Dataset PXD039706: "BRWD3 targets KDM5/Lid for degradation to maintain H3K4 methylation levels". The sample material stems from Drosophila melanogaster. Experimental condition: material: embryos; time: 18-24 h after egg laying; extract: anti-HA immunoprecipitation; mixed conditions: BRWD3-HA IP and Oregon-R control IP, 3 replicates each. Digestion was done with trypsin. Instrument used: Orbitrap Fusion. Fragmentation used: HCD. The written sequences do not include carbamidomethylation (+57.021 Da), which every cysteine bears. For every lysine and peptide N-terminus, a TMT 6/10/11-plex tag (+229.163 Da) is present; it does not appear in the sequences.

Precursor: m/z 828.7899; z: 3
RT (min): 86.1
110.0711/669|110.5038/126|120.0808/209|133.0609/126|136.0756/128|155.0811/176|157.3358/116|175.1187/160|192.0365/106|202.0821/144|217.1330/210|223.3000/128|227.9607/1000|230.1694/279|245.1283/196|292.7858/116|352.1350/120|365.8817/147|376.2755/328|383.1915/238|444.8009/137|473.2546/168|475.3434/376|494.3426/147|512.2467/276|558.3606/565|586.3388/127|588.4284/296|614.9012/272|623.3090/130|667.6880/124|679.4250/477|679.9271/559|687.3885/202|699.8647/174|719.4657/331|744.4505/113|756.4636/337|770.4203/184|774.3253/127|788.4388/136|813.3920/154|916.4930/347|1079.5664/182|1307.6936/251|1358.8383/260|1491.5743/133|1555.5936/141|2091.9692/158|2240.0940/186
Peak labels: 376.2755 y1 +K, 475.3434 y2 +V, 588.4284 y3 +I, 719.4657 y4 +M, 473.2546 b2 +QD, 586.3388 b3 +L, 687.3885 b4 +T, 788.4388 b5 +T, 916.4930 b6 +Q, 770.4203 b5-H2O, 120.0808 immonium F, 230.1694 cleaved tag
Peptide call: QDLTTQPFVSASNFMIVK
Match probability: 99%
Chemical formula: C107[13C]8H184N24[15N]2O32S
Calculated mass: 2483.3500 Da
Cleavages seen: 9 of 17
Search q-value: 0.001
Residues the ladder does not order: Q1-D2, P7-F14